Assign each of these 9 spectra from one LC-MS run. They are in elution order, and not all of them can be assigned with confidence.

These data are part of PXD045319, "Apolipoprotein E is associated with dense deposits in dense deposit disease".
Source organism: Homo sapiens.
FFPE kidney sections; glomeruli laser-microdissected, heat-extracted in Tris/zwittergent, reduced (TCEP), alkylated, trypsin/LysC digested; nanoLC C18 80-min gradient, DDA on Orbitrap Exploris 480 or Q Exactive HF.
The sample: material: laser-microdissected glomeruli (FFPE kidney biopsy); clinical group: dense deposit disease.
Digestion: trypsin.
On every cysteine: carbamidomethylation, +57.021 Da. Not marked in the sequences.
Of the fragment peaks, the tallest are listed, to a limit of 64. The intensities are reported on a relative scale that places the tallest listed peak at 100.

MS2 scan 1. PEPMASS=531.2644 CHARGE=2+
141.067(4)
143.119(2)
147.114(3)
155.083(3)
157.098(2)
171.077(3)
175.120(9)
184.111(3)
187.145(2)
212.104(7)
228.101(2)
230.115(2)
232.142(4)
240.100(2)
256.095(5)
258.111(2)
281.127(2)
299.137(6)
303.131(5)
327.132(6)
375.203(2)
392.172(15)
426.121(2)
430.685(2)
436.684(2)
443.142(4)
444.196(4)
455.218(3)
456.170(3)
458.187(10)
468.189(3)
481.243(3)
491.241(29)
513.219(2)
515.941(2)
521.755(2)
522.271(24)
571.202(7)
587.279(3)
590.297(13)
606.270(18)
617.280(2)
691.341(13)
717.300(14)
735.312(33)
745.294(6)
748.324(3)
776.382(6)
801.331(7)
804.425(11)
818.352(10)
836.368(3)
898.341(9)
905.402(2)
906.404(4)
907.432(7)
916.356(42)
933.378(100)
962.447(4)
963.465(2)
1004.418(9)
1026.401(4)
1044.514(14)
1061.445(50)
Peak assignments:
  175.120 y1
  230.115 a2
  240.100 b2-18
  258.111 b2
  375.203 y3
  455.218 b4-17
  590.297 y5
  691.341 y6
  804.425 y7
Peptide matches:
  QELTSQAER: likely

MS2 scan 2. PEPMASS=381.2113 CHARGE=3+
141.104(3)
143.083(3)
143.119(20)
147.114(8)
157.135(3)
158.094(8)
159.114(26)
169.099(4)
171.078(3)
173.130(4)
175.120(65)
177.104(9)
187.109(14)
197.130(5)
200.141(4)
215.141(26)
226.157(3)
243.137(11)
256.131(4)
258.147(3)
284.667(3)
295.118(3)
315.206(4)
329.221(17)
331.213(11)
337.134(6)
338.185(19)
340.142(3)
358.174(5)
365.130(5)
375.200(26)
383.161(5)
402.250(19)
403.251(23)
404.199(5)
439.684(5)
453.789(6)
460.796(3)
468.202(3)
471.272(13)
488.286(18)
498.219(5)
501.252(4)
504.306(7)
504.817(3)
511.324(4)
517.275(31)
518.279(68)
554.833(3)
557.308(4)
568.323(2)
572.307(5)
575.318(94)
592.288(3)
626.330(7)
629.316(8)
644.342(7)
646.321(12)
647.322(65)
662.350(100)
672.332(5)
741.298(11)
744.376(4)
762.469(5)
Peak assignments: none
Peptide matches: unidentified

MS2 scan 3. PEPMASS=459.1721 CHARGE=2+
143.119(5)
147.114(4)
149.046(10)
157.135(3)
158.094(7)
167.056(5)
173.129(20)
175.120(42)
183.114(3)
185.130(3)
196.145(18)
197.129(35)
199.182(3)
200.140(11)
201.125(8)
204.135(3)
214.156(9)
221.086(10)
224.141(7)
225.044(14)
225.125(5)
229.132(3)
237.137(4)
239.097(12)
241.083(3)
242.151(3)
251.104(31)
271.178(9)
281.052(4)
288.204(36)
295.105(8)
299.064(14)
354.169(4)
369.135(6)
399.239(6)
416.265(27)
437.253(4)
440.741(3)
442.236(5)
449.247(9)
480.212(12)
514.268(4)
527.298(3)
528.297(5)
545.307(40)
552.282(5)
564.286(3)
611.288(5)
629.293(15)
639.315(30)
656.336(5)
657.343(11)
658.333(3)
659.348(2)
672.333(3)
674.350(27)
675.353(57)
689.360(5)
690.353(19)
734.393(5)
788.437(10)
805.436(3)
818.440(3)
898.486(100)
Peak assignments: none
Peptide matches: unknown

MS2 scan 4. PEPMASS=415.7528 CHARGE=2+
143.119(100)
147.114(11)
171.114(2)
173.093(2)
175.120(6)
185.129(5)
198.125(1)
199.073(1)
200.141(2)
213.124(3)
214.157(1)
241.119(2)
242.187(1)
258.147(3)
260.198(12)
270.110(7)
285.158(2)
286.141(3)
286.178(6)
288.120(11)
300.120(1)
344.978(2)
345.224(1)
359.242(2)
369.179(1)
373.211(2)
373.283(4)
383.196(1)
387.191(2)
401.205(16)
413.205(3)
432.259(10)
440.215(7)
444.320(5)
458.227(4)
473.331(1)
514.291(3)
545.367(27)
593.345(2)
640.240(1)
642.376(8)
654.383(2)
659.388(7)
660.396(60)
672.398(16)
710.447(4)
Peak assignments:
  147.114 y1
  241.119 b2-17
  242.187 y2-18
  258.147 b2
  260.198 y2
  369.179 b3-18
  373.283 y3
  387.191 b3
  440.215 b4-18
  444.320 y4
  458.227 b4
Peptide matches:
  EKEAILK: likely

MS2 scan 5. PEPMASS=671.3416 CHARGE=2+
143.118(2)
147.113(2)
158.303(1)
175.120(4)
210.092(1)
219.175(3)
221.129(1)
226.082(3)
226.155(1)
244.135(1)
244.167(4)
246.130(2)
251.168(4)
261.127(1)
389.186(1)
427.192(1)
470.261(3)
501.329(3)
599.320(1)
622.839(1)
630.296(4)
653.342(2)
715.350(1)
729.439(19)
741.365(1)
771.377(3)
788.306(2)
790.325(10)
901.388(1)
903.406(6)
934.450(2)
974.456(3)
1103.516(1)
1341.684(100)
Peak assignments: none
Peptide matches: no reliable match

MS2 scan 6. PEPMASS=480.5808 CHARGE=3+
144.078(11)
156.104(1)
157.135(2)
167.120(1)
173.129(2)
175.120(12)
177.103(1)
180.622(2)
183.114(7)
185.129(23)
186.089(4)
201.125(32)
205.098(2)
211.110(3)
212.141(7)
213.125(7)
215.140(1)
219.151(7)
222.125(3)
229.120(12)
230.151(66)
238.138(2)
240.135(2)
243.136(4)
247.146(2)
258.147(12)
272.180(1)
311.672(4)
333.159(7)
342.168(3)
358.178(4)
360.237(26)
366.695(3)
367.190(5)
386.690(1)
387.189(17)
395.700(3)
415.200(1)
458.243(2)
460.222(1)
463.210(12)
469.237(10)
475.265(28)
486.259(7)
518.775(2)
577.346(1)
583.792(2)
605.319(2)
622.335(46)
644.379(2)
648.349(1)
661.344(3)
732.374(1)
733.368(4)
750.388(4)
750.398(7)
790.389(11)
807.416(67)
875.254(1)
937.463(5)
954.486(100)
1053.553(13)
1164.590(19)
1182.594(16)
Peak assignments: none
Peptide matches: none found

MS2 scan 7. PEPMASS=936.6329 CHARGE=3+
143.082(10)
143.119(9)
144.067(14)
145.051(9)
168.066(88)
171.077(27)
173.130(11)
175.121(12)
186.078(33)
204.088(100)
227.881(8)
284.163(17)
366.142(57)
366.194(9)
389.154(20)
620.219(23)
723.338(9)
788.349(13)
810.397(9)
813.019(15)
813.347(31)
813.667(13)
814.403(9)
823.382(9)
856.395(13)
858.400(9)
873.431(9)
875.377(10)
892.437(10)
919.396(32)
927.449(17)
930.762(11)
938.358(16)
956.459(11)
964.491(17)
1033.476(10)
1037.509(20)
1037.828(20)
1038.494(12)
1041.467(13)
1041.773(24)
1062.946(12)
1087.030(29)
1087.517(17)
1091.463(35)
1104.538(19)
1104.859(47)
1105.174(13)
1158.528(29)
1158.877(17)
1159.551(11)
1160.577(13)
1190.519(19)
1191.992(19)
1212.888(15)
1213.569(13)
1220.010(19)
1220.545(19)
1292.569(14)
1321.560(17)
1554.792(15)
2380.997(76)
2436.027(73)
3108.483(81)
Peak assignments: none
Peptide matches: not identified

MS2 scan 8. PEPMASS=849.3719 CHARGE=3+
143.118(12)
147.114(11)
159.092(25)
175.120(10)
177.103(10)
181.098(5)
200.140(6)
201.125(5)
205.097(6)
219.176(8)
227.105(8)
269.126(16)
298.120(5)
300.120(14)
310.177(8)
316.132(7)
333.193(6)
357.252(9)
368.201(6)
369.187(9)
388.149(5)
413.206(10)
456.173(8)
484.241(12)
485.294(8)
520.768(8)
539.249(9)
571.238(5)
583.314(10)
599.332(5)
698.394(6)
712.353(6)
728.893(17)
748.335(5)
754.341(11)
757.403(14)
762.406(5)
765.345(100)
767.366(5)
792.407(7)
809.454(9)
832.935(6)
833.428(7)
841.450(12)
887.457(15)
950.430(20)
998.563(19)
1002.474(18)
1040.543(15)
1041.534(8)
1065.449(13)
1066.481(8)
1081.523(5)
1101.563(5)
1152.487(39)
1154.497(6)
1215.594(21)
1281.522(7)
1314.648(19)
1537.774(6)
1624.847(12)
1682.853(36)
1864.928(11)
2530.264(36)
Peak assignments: none
Peptide matches: unassigned

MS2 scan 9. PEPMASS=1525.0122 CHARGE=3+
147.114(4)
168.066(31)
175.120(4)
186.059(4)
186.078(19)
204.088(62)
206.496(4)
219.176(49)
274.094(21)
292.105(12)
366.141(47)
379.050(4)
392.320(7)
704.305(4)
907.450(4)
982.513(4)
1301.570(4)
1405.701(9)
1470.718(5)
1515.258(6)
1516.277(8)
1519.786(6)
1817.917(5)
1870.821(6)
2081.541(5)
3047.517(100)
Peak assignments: none
Peptide matches: no confident match